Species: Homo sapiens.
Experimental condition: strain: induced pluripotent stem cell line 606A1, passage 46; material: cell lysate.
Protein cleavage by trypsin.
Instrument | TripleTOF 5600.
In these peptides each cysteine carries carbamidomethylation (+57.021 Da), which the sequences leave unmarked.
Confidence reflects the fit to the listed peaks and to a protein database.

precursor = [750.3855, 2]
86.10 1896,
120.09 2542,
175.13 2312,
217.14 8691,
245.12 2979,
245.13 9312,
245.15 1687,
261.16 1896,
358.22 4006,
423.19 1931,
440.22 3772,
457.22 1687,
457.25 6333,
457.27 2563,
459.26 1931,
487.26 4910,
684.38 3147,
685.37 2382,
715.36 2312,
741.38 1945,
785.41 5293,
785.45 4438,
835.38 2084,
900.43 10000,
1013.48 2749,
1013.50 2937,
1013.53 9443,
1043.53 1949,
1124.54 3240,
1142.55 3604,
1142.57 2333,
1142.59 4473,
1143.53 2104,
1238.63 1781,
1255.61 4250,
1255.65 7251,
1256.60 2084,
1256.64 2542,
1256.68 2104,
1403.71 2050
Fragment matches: 217.14 (a2) | 358.22 (b3) | 440.22 (y4-NH3) | 457.25 (y4) | 459.26 (a4) | 487.26 (b4) | 684.38 (y6) | 715.36 (b6) | 741.38 (precursor-H2O^2+) | 785.41 (y7) | 900.43 (y8) | 1013.53 (y9) | 1043.53 (b9) | 1124.54 (y10-H2O) | 1142.57 (y10) | 1238.63 (y11-NH3) | 1255.65 (y11)
Candidates, best first:
* PFLELDTNLPANR	99%
Modified residues: none
Monoisotopic mass: 1498.7780 Da
Error: -14.4 ppm
Matched intensity: 54%
Backbone bonds with an ion: 7 of 12
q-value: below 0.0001
Neutral mass: 1498.756 Da